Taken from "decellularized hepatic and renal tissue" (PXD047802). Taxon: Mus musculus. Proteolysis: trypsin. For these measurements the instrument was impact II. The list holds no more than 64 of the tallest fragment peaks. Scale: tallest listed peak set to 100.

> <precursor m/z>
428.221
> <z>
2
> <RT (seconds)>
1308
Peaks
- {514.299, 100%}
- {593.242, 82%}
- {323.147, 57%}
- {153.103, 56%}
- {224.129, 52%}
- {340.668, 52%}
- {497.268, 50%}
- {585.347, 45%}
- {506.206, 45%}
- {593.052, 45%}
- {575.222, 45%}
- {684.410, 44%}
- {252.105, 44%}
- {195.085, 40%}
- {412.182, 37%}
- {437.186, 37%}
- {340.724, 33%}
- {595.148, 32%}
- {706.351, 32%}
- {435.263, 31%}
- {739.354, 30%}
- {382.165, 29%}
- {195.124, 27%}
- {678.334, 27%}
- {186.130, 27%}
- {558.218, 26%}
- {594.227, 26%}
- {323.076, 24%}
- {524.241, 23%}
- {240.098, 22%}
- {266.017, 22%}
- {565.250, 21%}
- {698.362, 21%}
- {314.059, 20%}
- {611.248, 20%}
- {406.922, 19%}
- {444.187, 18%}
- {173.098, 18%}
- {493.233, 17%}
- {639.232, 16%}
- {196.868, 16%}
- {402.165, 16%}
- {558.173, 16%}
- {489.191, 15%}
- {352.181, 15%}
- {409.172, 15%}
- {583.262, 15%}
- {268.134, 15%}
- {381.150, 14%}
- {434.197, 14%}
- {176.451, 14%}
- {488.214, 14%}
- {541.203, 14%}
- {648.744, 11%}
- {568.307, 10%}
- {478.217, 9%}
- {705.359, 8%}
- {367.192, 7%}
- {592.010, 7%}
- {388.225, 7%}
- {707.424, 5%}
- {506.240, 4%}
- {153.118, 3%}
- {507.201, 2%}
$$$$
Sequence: GHGAGGSSIL
Reliability: 95%
Formula: C35H58N12O13; Calculated monoisotopic mass: 854.4246 Da; Backbone bonds with an ion: 5 of 9; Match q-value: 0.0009
Marked peaks: 195.085 is b2, 252.105 is b3, 323.147 is b4, 437.186 is b6, 506.206 is b7-H2O, 593.242 is b8-H2O, 611.248 is b8